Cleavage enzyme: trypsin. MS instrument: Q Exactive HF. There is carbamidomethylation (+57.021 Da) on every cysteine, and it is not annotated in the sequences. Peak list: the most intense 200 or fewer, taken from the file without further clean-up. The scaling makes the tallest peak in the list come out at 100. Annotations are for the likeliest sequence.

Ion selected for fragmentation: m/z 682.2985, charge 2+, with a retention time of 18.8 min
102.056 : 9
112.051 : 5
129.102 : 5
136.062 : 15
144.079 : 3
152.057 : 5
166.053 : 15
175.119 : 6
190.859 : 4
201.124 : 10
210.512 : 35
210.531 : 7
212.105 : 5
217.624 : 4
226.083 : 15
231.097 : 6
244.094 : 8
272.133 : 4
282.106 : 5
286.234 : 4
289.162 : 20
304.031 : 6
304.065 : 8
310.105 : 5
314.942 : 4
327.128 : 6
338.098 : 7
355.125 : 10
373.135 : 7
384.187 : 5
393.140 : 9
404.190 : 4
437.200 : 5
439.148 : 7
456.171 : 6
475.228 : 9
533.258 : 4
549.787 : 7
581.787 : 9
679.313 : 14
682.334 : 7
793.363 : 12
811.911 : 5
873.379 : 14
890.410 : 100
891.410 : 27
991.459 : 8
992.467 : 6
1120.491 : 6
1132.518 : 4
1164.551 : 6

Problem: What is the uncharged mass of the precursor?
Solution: Taking the proton mass 1.00728 off the m/z and then multiplying by 2 gives 1362.582 Da.

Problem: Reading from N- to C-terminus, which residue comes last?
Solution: Arginine, R.

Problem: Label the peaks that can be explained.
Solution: y1 +R at 175.119, y2 +N at 289.162, y3 +D at 404.190, y4 +A at 475.228, y6 +GF at 679.313, y7 +N at 793.363, y8 +P at 890.410, y9 +T at 991.459, y10 +E at 1120.491, b2 +EN at 244.094, b3 +E at 373.135, y2-17 at 272.133, y8-17 at 873.379, y8-17^2 at 437.200, b2-18 at 226.083, b3-18 at 355.125, b4-18 at 456.171, a1 at 102.056, internal PN at 212.105, internal ET at 231.097, y8+i at 891.410, y9+i at 992.467

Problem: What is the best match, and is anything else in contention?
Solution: ENETPNGFADNR
Certainty: 99%